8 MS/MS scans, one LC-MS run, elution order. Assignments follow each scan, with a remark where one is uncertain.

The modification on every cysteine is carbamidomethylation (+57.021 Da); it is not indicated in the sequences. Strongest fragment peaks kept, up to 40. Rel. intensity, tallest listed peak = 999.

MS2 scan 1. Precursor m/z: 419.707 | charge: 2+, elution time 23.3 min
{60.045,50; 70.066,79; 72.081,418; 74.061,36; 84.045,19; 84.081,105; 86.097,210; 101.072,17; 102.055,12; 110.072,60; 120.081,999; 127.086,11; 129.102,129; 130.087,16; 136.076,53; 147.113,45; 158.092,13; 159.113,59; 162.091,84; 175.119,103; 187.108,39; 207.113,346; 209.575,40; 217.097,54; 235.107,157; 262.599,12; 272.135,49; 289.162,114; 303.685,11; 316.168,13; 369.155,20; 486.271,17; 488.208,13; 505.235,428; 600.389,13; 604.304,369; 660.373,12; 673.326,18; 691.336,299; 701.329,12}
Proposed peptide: FSVSENR
ID confidence: 0.95
PTMs: none | Monoisotopic mass: 837.3981 Da | Explained intensity: 78% | Observed mass: 837.399 Da
Fragment matches:
120.08,Imm-F
505.24,y4
72.08,Imm-V
604.30,y5
207.11,a2
691.34,y6
235.11,b2
289.16,y2
175.12,y1
159.11,int(SV-CO)
217.10,b2-H2O
60.05,Imm-S
272.14,y2-NH3
187.11,int(SV)
84.05,Imm-E-H2O
673.33,y6-H2O
488.21,y4-NH3
316.17,b3-H2O
158.09,y1-NH3
102.06,Imm-E

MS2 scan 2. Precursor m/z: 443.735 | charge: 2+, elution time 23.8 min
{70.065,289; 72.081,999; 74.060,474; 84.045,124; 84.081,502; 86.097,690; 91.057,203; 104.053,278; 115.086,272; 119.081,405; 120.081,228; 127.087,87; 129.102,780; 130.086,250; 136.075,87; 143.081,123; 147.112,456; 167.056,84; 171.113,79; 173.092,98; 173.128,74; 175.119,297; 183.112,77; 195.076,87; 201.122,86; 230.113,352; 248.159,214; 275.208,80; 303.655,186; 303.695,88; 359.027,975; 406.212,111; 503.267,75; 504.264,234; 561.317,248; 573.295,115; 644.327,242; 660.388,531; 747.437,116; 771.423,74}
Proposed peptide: not identified
Observed mass: 885.455 Da

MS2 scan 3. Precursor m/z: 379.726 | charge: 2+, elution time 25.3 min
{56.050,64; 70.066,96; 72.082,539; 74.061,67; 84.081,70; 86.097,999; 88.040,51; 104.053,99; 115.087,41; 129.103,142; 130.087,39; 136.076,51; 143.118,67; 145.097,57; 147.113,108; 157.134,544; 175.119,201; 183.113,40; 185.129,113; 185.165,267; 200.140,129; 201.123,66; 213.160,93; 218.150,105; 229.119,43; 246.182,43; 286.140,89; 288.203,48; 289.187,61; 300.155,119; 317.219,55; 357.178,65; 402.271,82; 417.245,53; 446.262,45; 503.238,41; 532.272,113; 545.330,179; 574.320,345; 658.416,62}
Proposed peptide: ALGDLAAK
ID confidence: 0.85
PTMs: none | Monoisotopic mass: 757.4334 Da | Explained intensity: 58% | Observed mass: 757.437 Da
Fragment matches:
86.10,Imm-L/I
157.13,a2
574.32,y6
129.10,y1-H2O
200.14,y2-H2O
300.16,int(DLA)
185.13,b2
147.11,y1
218.15,y2
286.14,int(LGD)
402.27,y4
84.08,Imm-K-NH3
201.12,y2-NH3
357.18,b4
289.19,y3
88.04,Imm-D
229.12,int(DL)
130.09,y1-NH3

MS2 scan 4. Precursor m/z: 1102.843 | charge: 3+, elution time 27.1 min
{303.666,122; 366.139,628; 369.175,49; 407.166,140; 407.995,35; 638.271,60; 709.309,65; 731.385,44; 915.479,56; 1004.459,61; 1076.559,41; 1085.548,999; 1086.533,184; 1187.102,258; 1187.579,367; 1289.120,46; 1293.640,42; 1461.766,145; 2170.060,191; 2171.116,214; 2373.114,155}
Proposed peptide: no peptide assigned
Observed mass: 3305.507 Da

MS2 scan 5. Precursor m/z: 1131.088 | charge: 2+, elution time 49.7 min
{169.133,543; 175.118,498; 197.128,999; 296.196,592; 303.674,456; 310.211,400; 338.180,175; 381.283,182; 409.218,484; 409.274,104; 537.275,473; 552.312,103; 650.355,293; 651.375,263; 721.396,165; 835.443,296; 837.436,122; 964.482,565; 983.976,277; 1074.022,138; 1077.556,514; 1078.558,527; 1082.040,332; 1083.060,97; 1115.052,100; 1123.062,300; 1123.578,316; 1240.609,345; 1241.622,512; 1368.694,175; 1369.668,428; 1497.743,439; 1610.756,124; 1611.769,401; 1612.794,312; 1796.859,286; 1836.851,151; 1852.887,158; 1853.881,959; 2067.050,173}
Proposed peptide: unassigned
Observed mass: 2260.161 Da

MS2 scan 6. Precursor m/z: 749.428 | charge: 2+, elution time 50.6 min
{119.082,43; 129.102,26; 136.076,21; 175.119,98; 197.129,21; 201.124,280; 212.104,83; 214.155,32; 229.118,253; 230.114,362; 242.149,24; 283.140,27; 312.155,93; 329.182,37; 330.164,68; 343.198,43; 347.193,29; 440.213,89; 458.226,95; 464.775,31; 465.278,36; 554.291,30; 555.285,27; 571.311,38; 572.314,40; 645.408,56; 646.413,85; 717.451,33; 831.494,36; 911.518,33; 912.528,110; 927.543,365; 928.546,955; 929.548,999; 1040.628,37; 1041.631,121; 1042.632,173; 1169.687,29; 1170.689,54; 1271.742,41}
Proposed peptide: unassigned
Observed mass: 1496.841 Da

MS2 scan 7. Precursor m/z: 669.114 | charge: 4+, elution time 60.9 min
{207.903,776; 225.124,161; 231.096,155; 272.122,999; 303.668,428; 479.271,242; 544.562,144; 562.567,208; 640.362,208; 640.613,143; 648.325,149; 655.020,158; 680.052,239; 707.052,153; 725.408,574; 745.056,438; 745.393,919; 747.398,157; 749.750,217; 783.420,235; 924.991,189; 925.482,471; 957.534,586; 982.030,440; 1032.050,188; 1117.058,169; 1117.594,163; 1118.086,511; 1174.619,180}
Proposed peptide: not identified
Observed mass: 2672.427 Da

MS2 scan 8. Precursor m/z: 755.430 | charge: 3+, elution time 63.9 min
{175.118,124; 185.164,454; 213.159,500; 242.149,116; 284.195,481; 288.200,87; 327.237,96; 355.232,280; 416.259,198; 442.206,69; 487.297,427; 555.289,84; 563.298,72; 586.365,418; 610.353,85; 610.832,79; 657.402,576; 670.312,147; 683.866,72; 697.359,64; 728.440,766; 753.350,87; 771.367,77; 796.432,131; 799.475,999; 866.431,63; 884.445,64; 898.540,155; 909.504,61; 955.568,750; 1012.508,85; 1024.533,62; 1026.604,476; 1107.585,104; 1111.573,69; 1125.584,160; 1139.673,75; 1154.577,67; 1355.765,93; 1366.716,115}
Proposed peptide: unidentified
Observed mass: 2263.268 Da

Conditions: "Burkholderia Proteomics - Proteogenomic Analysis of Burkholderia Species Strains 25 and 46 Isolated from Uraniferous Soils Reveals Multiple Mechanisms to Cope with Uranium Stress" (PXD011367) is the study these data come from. Sample from Burkholderia sp. H5.7(2011). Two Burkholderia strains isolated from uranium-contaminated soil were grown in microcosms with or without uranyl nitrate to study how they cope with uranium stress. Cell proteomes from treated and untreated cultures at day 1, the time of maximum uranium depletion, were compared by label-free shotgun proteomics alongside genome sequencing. Experimental condition: strain: SRS-46; genome: SAMN08567954; material: cells; treatment: untreated (no uranium); dose: 0 µM uranium; time: 1 day; medium: 4 M medium with 0.04% yeast extract. The peptides come from proteins digested with trypsin. Measurements were performed with Q Exactive as the instrument.